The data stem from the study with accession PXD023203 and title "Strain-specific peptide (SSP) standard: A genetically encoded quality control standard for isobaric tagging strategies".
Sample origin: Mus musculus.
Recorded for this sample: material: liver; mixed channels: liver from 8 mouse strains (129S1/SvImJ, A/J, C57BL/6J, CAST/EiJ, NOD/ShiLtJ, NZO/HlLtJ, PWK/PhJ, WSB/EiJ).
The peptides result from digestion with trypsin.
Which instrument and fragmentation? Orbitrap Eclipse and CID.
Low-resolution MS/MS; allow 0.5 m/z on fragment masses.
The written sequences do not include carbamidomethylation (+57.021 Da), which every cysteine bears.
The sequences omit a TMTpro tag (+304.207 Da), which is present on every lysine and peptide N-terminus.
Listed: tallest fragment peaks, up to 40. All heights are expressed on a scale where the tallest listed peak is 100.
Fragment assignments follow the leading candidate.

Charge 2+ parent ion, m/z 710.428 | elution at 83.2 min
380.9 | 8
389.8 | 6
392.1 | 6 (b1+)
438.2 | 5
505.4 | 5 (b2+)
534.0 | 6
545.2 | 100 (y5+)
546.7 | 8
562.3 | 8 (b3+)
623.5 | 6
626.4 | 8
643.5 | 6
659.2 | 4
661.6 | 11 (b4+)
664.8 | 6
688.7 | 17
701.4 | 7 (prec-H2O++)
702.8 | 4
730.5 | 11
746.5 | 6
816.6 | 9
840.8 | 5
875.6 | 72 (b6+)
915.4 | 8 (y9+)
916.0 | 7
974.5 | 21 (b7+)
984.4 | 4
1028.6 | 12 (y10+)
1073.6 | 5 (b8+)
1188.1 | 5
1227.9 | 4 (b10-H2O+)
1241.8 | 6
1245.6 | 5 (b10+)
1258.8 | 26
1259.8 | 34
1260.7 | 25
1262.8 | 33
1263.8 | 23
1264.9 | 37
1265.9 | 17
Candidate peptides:
1) SLGVVDVVTAR | high, 99%
Modified residues: only the fixed ones | Measured neutral mass: 1418.841 Da | Residues whose order the peaks leave open: V5-D6, T9-A10